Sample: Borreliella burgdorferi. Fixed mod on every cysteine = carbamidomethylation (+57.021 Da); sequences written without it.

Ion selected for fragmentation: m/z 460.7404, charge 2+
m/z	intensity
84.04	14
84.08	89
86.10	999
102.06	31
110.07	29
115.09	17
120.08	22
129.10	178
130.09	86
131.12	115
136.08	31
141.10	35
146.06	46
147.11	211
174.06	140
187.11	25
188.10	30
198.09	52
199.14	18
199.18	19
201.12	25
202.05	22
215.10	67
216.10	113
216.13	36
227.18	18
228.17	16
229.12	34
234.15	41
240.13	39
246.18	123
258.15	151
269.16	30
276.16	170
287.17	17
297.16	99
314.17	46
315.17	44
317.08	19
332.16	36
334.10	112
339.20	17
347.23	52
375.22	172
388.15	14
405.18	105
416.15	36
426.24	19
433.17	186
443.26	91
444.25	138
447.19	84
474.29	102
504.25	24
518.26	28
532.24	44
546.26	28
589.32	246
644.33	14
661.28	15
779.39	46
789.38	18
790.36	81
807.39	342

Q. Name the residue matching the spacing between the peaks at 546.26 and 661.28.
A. A difference of 115.02 is observed; it matches asparagine (N) with deamidation, residue mass 115.03.

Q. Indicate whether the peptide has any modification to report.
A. Yes, the peptide is modified: oxidation on M2 and deamidation on N6.

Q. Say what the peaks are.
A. 147.11 (y1), 375.22 (y3), 807.39 (y7), 546.26 (b5), 661.28 (b6), 129.10 (y1-H2O), 130.09 (y1-NH3), 789.38 (y7-H2O), 790.36 (y7-NH3), 518.26 (a5), 433.17 (int. M(ox)VGE), 84.04 (imm E-H2O), 84.08 (imm K-NH3), 86.10 (imm L/I), 102.06 (imm E)

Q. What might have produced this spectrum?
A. IM(ox)VGEN(deam)LK
Est. probability: 0.99

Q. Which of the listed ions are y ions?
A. y1, y3 and y7.